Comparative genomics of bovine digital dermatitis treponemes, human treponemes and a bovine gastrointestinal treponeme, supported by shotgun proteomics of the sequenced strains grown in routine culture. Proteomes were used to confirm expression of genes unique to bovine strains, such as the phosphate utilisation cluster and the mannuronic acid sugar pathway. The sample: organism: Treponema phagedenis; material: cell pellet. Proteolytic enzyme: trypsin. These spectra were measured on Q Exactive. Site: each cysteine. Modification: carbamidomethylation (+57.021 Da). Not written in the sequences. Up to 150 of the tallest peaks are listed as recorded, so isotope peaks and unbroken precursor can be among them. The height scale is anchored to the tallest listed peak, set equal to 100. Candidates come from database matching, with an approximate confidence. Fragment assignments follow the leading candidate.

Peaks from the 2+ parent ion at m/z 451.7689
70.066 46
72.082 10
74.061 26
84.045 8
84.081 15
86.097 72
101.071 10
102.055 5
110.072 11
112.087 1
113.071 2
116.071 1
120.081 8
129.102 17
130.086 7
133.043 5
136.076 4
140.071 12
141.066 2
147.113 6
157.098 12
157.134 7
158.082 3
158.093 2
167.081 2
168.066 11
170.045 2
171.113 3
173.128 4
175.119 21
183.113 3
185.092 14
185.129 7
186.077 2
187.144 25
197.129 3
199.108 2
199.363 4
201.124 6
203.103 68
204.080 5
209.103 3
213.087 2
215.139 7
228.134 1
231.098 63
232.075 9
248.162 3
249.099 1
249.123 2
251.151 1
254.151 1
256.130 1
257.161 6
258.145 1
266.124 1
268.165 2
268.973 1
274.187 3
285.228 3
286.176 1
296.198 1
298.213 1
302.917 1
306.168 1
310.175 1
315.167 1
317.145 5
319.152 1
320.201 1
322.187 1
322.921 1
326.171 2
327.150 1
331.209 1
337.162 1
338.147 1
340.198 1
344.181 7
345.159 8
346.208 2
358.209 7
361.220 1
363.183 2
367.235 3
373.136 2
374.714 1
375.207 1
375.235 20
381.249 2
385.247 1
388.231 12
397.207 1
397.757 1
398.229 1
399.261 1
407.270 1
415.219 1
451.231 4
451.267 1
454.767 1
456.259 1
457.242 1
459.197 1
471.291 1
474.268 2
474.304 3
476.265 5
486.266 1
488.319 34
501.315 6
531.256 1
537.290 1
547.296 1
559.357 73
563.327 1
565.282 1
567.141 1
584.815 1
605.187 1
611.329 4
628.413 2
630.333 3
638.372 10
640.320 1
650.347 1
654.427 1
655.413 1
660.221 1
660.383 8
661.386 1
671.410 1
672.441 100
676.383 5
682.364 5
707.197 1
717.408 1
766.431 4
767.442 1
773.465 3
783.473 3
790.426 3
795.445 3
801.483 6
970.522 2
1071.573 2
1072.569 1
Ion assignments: 175.12 y1+ +R; 274.19 y2+ +V; 375.24 y3+ +T; 488.32 y4+ +I; 559.36 y5+ +A; 672.44 y6+ +L; 801.48 y7+ +E; 231.10 b2+ +TE; 344.18 b3+ +L; 415.22 b4+ +A; 158.09 y1-NH3+; 257.16 y2-NH3+; 358.21 y3-NH3+; 471.29 y4-NH3+; 654.43 y6-H2O+; 655.41 y6-NH3+; 783.47 y7-H2O+; 213.09 b2-H2O+; 326.17 b3-H2O+; 397.21 b4-H2O+; 74.06 a1+; 203.10 a2+; 157.13 int(LA-CO); 173.13 int(TV-CO); 183.11 int(TV-H2O); 185.13 int(LA); 201.12 int(TV); 268.17 int(AIT-H2O); 286.18 int(AIT); 298.21 int(LAI); 385.25 int(AITV); 399.26 int(LAIT); 72.08 imm(V); 84.05 imm(E-H2O); 86.10 imm(L/I); 102.06 imm(E); 112.09 imm(R-NH3)
Rank 1: TELAITVR
P(correct): 99%
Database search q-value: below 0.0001
Looks chimeric with: TLCALIAHQAGAK (3+), giving 147.11 y1+; 215.14 b2+; 346.21 y4+; 474.27 y5+; 611.33 y6+; 682.36 y7+; 795.45 y8+